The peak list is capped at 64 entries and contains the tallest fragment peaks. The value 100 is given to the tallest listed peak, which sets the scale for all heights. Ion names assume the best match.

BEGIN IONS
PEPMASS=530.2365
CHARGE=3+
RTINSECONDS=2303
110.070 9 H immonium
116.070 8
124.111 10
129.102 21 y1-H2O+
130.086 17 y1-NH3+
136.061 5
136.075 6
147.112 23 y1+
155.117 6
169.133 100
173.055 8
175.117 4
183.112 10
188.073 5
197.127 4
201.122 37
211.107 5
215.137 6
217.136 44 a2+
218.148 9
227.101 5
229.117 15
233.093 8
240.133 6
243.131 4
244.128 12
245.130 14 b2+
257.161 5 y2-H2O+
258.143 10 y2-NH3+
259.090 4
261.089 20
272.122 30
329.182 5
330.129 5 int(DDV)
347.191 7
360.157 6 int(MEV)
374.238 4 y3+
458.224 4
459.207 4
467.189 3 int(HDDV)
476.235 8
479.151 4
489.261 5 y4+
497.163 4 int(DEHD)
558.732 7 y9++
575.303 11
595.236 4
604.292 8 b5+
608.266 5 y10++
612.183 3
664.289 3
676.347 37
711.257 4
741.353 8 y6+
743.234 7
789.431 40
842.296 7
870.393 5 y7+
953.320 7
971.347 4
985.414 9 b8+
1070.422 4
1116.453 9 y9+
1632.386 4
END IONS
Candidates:
1) LMEVMDEHDDVQK	99%
Precursor error: -2.0 ppm
Share of listed intensity explained: 31%
Bond coverage: 10 of 12
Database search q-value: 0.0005
Source protein: Probable transcriptional regulatory protein NITMOv2_0348 (NITMOv2_0348, A0A0K2G732)
Protein positions: 219-231
Taxon: Nitrospira moscoviensis
Order not shown by the fragments: L1-M2, V11-Q12

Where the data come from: The biological source of the sample is Nitrospira moscoviensis. Sample details: run type: fraction series; strain: M-1; genome: NZ_CP011801.1; material: cells; medium: NOB mineral salts medium with nitrite; setting: membrane bioreactor, steady state; extract: soluble protein fraction, high pH reversed-phase fractionated; fraction: high pH fraction 1. Proteins were cut into peptides with trypsin. The instrument in this experiment was Q Exactive.